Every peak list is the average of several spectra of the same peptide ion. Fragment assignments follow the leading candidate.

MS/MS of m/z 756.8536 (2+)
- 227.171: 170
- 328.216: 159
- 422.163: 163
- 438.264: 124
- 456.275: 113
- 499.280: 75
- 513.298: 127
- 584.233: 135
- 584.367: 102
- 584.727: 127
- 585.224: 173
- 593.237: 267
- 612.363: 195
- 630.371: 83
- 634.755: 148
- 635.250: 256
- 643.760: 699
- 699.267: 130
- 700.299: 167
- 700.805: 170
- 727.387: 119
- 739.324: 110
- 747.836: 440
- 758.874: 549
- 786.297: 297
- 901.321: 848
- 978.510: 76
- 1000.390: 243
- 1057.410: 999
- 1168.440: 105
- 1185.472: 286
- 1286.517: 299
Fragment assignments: b2 = 227.17, b3 = 328.22, y3 = 422.16, b4-H2O = 438.26, b4 = 456.28, b5 = 513.30, y10-H2O 2+ = 584.23, a6 = 584.37, y10-NH3 2+ = 584.73, y4 = 585.22, y10 2+ = 593.24, b6 = 612.36, y11-H2O 2+ = 634.76, y11-NH3 2+ = 635.25, y11 2+ = 643.76, y5 = 699.27, y12 2+ = 700.30, y12 2+ M+1 = 700.81, b7 = 727.39, prec-H2O 2+ = 747.84, y6 = 786.30, y7 = 901.32, y8 = 1000.39, y9 = 1057.41, y10-NH3 = 1168.44, y10 = 1185.47, y11 = 1286.52
Leading candidate: LLTQGVDSNYC[Carbamidomethyl]DK - secure, 99%
PTMs: carbamidomethylation on C11
Formula: C63H101N17O24S
Cleavages seen: 10 of 12
Stretches of unproven order: C11-K13

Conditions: Source species: Zea mays. MS2 fragmentation method: CID.